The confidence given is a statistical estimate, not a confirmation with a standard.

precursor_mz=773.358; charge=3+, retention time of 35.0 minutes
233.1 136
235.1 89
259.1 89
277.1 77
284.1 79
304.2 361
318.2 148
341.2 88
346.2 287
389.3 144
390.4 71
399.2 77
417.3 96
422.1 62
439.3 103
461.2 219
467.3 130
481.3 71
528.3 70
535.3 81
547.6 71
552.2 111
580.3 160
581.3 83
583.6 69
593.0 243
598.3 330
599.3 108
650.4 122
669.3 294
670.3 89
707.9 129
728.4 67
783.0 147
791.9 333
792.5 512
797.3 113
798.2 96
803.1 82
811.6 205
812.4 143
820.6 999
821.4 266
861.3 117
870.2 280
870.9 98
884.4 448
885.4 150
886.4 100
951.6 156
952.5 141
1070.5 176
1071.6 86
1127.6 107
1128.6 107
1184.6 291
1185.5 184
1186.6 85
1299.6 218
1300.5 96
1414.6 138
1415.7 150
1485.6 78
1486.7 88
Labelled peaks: 820.6 y16^2, 884.4 y8, 304.2 b3, 791.9 y15^2, 598.3 y5, 669.3 y6, 1184.6 y11, 346.2 y3, 870.2 y17^2, 593.0 y11^2, 461.2 y4, 1299.6 y12, 811.6 y16-H2O^2, 1185.5 y11 iso1, 1070.5 y9, 580.3 b5 or y5-H2O, 951.6 y18^2, 885.4 y8 iso1, 1415.7 y13 iso1, 783.0 y15-H2O^2, 389.3 a4, 1414.6 y13, 707.9 y13^2, 650.4 y12^2, 797.3 y7, 599.3 y5 iso1, 1127.6 y10, 417.3 b4, 1300.5 y12 iso1, 670.3 y6 iso1, 1486.7 y14 iso1, 1071.6 y9 iso1, 1485.6 y14, 547.6 y16^3, 528.3 y15^3
Possible identities:
1. VGFIYVGPADDGGWSQAHDNGR, firm, 99%
Modified residues: none
Formula: C102H144N30O33
Monoisotopic mass: 2317.0512 Da
Intensity explained: 68%
Bond coverage: 17 of 21
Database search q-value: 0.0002
Precursor neutral mass: 2317.052 Da
Order taken from the database: V1-F3, N20-R22

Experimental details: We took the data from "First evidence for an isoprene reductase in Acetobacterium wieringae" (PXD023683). Recorded for this sample: organism: enrichment culture (Acetobacterium wieringae and Comamonas sp.); material: cells; medium: H2/bicarbonate minimal medium; treatment: no isoprene; time: 10 days. Proteolysis: trypsin. MS2 spectra: HCD, acquired on Orbitrap Fusion Lumos. Fragment masses are of low resolution, good to about 0.5 m/z.